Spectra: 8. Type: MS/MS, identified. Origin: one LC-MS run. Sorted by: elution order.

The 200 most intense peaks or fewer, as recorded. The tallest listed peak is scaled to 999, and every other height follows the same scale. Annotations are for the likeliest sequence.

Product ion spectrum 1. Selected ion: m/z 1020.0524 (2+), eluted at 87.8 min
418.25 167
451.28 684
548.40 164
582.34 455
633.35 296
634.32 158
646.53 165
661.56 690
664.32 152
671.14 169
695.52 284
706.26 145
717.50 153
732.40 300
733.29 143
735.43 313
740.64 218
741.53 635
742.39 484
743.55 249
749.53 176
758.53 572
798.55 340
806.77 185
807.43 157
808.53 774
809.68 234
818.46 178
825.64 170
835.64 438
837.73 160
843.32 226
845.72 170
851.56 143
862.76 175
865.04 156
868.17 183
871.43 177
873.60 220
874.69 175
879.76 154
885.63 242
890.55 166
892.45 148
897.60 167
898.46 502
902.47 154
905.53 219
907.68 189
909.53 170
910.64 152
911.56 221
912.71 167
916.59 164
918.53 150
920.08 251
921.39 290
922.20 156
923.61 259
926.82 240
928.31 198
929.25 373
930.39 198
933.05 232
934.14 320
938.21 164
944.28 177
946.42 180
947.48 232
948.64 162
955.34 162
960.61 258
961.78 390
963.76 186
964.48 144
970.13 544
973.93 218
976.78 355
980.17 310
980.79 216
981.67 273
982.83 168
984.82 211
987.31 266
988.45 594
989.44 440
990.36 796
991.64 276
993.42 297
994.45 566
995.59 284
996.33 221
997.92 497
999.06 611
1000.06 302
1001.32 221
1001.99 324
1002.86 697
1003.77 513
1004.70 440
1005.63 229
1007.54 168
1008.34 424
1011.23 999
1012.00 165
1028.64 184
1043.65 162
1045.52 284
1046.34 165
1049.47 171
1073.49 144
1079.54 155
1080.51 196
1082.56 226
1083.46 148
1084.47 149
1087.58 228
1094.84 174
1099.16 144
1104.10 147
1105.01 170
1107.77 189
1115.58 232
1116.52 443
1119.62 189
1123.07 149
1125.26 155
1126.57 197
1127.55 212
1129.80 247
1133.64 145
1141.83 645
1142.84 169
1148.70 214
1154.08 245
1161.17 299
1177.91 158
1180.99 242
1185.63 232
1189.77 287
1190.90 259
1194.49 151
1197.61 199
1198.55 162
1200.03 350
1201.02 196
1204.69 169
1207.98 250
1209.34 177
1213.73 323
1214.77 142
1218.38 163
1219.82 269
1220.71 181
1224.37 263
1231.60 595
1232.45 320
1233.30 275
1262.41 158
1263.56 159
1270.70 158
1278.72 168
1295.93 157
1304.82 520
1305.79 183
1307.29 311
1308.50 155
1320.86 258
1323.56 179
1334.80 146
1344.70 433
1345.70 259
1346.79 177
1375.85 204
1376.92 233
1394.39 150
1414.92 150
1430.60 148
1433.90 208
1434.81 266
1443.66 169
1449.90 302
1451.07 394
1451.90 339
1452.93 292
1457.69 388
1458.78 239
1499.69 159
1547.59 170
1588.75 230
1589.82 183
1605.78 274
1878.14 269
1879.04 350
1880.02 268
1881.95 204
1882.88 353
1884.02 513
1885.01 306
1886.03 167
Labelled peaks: 1011.23 [parent-H2O++], 808.53 [y4], 451.28 [y1], 1141.83 [y7], 1231.60 [b8], 994.45 [y6], 1304.82 [y8], 898.46 [b5], 582.34 [y2], 1116.52 [b7], 1344.70 [b9], 1457.69 [b10], 1232.45 [b8 13C], 735.43 [b4], 1045.52 [b6], 995.59 [y6 13C], 695.52 [y3], 1605.78 [y11], 923.61 [y5], 1345.70 [b9 13C], 1458.78 [b10 13C], 809.68 [y4 13C], 1588.75 [b11], 905.53 [y5-H2O], 1375.85 [y9], 1305.79 [y8 13C], 1589.82 [b11 13C], 1142.84 [y7 13C], 1046.34 [b6 13C], 664.32 [b3]
Matches:
* (+304.21)-ETEAYFADLIMK(+304.21) - 99%

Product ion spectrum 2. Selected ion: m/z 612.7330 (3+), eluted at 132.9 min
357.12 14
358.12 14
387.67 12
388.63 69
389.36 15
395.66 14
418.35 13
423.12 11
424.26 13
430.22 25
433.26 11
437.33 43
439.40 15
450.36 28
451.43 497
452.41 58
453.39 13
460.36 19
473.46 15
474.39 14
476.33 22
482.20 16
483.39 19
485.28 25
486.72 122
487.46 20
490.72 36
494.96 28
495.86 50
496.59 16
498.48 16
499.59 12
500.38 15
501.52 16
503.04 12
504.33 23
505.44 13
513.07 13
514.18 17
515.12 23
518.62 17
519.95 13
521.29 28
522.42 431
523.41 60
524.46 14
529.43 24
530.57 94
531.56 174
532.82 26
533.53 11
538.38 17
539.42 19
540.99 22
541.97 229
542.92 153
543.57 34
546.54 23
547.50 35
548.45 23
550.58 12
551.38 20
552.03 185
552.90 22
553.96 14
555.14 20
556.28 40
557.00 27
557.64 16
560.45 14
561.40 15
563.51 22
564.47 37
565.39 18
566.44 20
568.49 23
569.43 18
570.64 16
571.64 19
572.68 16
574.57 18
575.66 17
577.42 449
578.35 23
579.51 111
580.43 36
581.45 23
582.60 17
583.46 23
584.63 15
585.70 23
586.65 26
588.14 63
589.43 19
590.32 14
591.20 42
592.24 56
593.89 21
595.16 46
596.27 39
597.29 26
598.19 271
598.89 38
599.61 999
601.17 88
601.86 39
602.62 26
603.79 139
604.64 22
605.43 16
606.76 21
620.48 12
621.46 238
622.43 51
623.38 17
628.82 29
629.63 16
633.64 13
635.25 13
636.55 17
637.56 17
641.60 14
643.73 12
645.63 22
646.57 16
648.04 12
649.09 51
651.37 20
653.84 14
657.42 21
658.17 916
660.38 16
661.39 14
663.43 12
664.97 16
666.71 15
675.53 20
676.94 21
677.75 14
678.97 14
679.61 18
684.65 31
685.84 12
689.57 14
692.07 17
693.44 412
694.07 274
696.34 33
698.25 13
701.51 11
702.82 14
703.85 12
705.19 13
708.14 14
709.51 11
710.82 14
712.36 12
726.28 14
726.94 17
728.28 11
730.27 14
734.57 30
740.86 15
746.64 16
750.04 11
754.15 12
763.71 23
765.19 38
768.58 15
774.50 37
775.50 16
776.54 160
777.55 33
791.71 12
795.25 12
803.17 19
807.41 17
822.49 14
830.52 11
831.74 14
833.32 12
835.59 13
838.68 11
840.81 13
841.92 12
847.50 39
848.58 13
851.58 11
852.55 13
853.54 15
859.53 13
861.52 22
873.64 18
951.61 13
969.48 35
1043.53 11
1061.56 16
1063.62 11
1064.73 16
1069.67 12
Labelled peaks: 599.61 [b9-H2O++], 658.17 [b10++], 451.43 [y1], 522.42 [y2], 693.44 [b11++], 621.46 [y3], 552.03 [b8++], 523.41 [y2 13C], 452.41 [y1 13C], 622.43 [y3 13C], 774.50 [b5], 734.57 [y4], 775.50 [b5 13C]
Matches:
* (+304.21)-VLSAVVQTLVAK(+304.21) - 90%

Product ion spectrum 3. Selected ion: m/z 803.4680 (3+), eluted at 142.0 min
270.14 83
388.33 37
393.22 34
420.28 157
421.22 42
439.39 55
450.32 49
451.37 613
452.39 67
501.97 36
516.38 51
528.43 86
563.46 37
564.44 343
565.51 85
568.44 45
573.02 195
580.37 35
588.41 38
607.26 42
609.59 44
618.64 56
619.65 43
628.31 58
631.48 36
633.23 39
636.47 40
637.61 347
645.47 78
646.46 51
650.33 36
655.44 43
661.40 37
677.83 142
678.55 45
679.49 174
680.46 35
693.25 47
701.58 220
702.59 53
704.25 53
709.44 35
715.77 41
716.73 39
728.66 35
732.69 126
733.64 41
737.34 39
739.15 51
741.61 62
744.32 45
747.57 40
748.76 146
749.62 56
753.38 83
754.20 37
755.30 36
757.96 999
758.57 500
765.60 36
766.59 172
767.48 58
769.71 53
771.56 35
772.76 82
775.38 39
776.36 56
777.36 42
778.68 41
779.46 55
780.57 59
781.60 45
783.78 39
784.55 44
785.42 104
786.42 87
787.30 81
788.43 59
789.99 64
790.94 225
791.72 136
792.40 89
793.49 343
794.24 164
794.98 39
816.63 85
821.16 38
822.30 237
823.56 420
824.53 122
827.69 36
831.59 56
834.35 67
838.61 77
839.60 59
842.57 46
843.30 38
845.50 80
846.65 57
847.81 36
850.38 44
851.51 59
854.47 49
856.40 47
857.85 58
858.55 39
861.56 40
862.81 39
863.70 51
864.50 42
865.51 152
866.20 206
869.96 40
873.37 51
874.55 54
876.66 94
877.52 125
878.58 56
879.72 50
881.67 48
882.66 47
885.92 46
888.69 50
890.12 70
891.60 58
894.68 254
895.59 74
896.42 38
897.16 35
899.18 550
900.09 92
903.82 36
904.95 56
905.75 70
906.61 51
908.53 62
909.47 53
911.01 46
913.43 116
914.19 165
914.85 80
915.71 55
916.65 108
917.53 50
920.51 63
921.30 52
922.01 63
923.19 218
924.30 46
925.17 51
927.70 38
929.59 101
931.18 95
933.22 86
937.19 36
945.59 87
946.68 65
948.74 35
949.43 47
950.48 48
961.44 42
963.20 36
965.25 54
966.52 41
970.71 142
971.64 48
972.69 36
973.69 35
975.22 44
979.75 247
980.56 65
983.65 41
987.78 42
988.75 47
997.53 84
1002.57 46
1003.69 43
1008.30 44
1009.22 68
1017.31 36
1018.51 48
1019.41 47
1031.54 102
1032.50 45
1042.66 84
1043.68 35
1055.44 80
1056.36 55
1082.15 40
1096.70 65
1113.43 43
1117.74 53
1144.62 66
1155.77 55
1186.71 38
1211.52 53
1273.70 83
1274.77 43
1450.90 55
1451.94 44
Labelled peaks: 757.96 [b11++], 451.37 [y1], 823.56 [y5], 637.61 [b9++], 793.49 [b12++], 564.44 [y2], 894.68 [y6], 979.75 [b16++], 822.30 [b13++], 701.58 [b10++], 923.19 [b15++], 573.02 [b8++], 679.49 [y3], 766.59 [y4], 914.19 [b15-H2O++], 865.51 [b14++], 970.71 [b16-H2O++], 877.52 [y6-NH3], 824.53 [y5 13C], 916.65 [b6], 1031.54 [b7], 876.66 [y6-H2O], 565.51 [y2 13C], 1273.70 [b9], 845.50 [b5], 895.59 [y6 13C], 452.39 [y1 13C], 767.48 [y4 13C], 878.58 [y6-NH3 13C], 917.53 [b6 13C], 1032.50 [b7 13C], 1274.77 [b9 13C], 631.48 [b3], 680.46 [y3 13C]
Matches:
* (+304.21)-VNLTLADLEQLAGSDLK(+304.21) - 99%

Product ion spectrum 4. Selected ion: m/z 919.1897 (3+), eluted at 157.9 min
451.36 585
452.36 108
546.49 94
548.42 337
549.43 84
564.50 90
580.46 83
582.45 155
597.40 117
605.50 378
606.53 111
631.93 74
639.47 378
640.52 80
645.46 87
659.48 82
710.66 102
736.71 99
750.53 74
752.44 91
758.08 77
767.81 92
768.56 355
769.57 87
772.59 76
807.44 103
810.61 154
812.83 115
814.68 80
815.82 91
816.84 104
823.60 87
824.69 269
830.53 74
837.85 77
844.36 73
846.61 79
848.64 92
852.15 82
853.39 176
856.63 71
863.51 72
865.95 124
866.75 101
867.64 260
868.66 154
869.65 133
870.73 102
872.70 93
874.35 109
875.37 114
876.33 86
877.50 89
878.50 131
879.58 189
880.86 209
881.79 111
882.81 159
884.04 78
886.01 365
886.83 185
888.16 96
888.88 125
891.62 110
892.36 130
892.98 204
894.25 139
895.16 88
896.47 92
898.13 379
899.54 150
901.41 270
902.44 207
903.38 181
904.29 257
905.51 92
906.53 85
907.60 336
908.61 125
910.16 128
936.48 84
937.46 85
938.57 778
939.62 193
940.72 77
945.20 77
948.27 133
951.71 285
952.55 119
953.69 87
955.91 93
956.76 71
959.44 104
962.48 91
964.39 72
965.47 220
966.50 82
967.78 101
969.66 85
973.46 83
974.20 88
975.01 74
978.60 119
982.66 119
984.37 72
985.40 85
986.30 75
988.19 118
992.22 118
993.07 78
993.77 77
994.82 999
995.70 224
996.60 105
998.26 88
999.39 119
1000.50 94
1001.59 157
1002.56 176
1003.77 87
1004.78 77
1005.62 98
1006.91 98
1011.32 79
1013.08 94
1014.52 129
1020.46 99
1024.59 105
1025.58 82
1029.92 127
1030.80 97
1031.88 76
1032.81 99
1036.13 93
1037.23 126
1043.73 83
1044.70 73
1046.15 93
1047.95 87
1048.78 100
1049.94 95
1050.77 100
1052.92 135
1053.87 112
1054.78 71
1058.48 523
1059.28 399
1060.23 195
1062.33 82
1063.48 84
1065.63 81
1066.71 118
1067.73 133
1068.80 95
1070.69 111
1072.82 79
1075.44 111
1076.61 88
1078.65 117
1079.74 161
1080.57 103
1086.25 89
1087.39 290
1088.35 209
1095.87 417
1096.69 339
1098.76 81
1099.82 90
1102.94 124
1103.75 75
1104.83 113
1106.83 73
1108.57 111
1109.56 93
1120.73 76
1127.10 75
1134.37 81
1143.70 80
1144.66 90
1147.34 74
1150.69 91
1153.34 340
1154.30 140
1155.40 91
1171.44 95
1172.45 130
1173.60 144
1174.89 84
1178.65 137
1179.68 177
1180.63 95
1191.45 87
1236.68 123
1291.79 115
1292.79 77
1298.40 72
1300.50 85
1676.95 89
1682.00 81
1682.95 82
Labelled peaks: 994.82 [b16++], 938.57 [b6], 451.36 [y1], 639.47 [y3], 768.56 [y4], 824.69 [b13++], 867.64 [y5], 939.62 [b6 13C], 582.45 [y2], 810.61 [b5], 868.66 [y5 13C], 710.66 [b11++], 769.57 [y4 13C], 640.52 [y3 13C], 945.20 [b15++], 750.53 [y4-H2O]
Matches:
* (+304.21)-FSSALQPGTLLDLLQVEGMK(+304.21) - 99%

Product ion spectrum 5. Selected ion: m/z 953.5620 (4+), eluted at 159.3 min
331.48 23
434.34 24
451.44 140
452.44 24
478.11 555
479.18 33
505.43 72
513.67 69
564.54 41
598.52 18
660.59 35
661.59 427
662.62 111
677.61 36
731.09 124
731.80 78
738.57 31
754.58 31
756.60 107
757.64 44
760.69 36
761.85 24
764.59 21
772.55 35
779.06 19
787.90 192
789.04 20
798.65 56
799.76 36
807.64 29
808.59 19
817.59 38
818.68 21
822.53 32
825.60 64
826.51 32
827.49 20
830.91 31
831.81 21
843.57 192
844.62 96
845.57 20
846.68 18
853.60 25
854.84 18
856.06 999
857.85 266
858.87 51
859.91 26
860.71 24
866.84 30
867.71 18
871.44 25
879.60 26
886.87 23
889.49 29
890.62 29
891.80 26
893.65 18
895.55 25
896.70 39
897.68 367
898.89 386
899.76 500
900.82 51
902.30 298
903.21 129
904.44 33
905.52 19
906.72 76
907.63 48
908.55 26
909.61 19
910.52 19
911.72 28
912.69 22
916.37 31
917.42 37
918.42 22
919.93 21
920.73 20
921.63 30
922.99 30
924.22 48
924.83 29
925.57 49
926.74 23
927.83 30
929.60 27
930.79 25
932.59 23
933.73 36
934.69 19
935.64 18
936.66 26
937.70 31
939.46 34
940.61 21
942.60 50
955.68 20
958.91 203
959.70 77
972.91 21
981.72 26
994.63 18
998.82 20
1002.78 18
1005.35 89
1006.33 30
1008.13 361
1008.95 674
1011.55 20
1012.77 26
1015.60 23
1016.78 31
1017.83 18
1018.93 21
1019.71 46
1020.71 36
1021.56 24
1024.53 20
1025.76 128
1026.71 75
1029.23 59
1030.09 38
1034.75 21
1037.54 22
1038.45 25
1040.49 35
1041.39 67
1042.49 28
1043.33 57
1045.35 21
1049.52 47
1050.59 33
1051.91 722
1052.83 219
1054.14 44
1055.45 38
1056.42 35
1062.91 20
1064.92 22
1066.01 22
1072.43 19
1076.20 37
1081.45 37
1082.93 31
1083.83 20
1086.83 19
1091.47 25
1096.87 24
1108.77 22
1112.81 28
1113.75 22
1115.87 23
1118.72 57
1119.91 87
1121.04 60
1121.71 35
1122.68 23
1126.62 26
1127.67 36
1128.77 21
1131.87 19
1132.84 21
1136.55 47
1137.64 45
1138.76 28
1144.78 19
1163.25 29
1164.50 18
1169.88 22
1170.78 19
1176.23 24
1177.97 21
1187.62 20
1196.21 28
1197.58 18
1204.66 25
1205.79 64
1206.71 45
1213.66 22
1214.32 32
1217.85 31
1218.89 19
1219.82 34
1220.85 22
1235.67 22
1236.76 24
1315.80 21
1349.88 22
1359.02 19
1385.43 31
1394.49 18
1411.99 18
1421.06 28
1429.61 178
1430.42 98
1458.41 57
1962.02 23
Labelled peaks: 1051.91 [b19++], 478.11 [y6++], 661.59 [y3], 897.68 [b6], 1008.13 [b18++], 902.30 [b16++], 857.85 [y5 or b15-H2O++], 958.91 [b17++], 787.90 [b13++], 1429.61 [b27++], 451.44 [y1], 1025.76 [y7], 731.09 [b12++], 662.62 [y3 13C], 1005.35 [y17++], 1119.91 [y20++], 1026.71 [y7 13C], 505.43 [b2], 798.65 [b5], 564.54 [y2], 760.69 [y4], 799.76 [b5 13C], 879.60 [b6-H2O], 452.44 [y1 13C], 434.34 [b1]
Matches:
* (+304.21)-EAPPVVPPLANAISAALVSPATSQSIAPPVPLK(+304.21) - 99%

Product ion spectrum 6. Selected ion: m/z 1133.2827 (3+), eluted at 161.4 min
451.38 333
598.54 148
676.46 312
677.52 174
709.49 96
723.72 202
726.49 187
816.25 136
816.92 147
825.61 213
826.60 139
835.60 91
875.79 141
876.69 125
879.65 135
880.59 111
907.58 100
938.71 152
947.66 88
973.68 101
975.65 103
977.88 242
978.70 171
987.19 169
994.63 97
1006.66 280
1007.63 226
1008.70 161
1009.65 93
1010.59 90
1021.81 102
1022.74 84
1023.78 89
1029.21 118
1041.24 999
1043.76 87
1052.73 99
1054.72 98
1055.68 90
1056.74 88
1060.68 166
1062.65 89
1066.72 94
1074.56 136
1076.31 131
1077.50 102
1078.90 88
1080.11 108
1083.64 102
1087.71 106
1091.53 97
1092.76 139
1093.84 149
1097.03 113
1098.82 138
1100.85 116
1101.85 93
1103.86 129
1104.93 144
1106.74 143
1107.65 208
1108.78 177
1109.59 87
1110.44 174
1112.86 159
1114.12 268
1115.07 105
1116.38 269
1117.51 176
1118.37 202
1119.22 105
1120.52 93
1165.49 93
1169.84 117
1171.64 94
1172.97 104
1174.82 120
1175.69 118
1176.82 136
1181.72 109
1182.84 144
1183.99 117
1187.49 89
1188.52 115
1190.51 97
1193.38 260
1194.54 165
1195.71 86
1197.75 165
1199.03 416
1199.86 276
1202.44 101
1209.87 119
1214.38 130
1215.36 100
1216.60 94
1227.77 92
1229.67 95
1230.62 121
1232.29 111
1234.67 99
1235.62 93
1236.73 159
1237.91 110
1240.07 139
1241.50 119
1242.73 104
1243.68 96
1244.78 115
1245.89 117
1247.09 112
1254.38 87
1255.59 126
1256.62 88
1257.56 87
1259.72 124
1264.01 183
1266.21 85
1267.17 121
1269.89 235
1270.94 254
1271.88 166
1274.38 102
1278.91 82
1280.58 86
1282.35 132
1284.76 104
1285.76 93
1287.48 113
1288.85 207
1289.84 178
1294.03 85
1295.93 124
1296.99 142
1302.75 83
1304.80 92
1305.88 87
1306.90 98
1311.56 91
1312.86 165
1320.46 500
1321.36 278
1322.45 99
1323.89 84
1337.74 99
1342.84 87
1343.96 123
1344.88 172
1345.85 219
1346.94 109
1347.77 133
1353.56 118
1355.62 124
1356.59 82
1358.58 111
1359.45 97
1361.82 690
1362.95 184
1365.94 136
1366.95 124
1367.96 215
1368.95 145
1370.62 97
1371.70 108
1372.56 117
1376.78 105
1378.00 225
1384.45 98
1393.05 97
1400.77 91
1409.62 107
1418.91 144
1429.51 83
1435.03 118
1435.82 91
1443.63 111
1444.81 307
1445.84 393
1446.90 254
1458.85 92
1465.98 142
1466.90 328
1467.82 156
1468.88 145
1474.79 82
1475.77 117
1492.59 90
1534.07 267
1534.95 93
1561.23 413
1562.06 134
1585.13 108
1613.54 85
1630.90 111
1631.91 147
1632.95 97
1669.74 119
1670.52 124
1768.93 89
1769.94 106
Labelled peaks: 1361.82 [y21++], 451.38 [y1], 676.46 [b4], 1444.81 [y10], 1288.85 [b21++], 677.52 [b4 13C], 1106.74 [y7], 879.65 [y5], 1347.77 [y9], 1255.59 [b9], 1630.90 [y11], 1284.76 [y19++], 709.49 [y3], 1256.62 [b9 13C]
Matches:
* (+304.21)-GNTVPGYDFLVNSVWPQIVQGLEEK(+304.21) - 90%

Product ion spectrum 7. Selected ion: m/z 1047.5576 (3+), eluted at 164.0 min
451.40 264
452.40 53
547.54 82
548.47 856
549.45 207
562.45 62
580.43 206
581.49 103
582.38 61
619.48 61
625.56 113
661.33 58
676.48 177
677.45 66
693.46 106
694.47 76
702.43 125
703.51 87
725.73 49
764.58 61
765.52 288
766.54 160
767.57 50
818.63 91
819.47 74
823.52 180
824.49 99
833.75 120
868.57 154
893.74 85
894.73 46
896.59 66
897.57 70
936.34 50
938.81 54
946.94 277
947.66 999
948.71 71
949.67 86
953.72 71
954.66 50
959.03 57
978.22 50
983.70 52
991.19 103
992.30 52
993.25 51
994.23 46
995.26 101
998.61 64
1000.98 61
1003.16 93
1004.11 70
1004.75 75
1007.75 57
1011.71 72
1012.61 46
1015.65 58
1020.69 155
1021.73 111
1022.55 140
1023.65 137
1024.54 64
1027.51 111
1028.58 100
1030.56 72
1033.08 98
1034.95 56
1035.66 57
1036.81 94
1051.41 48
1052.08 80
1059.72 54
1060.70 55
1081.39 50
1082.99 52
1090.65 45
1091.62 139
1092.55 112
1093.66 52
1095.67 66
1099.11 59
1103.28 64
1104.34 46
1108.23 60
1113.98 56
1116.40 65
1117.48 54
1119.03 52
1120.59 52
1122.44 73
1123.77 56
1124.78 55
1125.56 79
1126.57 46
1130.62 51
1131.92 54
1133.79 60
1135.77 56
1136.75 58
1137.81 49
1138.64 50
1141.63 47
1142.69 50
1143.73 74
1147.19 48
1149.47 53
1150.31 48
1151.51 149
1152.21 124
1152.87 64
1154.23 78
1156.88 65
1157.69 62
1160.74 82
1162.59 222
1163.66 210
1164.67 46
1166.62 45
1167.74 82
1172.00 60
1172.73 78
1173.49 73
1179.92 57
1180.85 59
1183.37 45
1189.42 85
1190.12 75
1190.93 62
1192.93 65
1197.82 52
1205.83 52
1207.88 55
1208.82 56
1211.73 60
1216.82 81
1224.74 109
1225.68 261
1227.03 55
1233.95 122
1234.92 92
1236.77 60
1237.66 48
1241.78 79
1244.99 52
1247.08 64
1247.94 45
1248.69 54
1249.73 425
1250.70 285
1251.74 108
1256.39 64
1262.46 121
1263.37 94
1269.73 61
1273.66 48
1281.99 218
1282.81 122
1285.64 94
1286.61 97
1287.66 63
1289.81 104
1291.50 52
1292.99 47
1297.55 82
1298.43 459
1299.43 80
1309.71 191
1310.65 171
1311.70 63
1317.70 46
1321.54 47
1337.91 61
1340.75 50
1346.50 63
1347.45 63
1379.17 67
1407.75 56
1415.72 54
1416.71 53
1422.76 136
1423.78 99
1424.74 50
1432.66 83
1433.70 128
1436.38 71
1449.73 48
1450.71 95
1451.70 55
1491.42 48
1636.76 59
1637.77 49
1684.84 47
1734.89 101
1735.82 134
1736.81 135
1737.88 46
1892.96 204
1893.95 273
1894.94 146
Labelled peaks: 1249.73 [b8], 765.52 [b4], 1250.70 [b8 13C], 946.94 [y14++], 451.40 [y1], 580.43 [y2], 676.48 [y3-NH3], 766.54 [b4 13C], 1022.55 [y6], 1735.82 [b12 13C], 1224.74 [b19++], 693.46 [y3], 1734.89 [b12], 818.63 [b11++], 893.74 [y5], 677.45 [y3-NH3 13C], 764.58 [y4], 1236.77 [y8], 1135.77 [y7], 452.40 [y1 13C], 1120.59 [b7], 1237.66 [y8 13C], 1449.73 [b10], 894.73 [y5 13C]
Matches:
* (+304.21)-EFAIPEEEAEWVGLTLEEAIEK(+304.21) - 90%

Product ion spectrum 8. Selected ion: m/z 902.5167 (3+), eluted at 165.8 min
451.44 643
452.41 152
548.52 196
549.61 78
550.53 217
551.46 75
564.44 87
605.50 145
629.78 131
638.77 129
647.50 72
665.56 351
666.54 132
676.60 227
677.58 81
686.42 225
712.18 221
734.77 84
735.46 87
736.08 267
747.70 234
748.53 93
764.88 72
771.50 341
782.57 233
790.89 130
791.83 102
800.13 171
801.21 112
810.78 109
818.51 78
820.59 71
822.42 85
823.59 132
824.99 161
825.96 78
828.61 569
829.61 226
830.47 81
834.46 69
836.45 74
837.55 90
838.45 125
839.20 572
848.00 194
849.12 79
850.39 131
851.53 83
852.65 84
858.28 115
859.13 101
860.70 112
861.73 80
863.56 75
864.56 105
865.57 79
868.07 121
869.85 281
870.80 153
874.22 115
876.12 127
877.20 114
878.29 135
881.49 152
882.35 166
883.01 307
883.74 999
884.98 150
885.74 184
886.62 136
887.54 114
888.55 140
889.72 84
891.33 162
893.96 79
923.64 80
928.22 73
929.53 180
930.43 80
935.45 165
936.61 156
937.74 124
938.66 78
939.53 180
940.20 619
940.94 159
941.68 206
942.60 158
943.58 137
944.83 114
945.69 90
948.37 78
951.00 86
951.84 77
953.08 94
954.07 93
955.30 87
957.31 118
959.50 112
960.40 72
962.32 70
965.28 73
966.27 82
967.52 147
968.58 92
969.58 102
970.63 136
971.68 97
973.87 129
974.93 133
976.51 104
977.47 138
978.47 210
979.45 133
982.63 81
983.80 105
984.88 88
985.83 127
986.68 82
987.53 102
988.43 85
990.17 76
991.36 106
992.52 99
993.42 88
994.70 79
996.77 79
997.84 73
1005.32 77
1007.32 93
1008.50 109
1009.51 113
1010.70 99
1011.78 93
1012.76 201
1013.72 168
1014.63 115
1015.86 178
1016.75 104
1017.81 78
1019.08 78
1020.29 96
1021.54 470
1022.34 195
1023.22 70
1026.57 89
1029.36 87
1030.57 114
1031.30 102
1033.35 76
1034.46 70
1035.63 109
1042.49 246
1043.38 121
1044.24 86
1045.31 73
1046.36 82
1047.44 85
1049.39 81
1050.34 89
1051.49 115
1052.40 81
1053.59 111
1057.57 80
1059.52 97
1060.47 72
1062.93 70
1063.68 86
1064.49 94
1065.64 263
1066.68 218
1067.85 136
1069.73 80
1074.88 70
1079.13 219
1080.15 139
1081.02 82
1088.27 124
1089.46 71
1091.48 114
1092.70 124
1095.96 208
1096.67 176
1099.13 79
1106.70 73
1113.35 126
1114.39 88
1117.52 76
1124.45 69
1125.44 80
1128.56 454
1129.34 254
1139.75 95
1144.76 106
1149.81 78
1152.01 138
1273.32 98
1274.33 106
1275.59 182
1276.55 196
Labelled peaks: 451.44 [y1], 828.61 [y4], 1021.54 [b15++], 1128.56 [b17++], 665.56 [y3], 883.01 [b13++], 1065.64 [b6], 747.70 [b10++], 829.61 [y4 13C], 712.18 [b9++], 1066.68 [b6 13C], 550.53 [y2], 941.68 [y5], 1012.76 [y6], 885.74 [y13++], 942.60 [y5 13C], 823.59 [b4], 1144.76 [b7-H2O], 923.64 [y5-H2O], 994.70 [y6-H2O], 551.46 [y2 13C], 647.50 [y3-H2O]
Matches:
* (+304.21)-FEIEIEPIFASLALYDVK(+304.21) - 95%

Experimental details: The sample was sourced from Homo sapiens. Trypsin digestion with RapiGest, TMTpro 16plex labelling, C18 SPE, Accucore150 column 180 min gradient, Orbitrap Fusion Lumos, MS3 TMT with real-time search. Cleaved with trypsin. Data were collected with CID fragmentation on Orbitrap Fusion Lumos. Fragment m/z values are accurate only to about 0.5.